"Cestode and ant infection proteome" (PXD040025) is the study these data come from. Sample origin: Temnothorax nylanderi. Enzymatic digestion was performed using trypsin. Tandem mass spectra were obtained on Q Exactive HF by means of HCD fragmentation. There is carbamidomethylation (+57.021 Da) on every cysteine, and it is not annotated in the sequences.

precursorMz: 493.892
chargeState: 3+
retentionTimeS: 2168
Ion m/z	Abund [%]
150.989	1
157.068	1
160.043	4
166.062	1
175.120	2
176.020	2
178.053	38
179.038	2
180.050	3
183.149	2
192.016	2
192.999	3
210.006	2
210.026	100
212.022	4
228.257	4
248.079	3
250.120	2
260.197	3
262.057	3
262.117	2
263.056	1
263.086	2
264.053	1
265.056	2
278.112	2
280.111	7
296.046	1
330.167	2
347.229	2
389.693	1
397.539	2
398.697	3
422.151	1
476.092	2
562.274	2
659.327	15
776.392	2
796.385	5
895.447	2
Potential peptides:
* CFNYVHPSHYR (99%)
Mods: only the fixed ones
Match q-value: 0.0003
Precursor neutral mass: 1478.654 Da
Stretches of unproven order: C1-N3, S8-Y10
Assignments:
659.33  y5+
280.11  a2+
796.39  y6+
398.70  y6++
330.17  y5++
175.12  y1+
562.27  y4+
895.45  y7+
389.69  y6-H2O++
422.15  b3+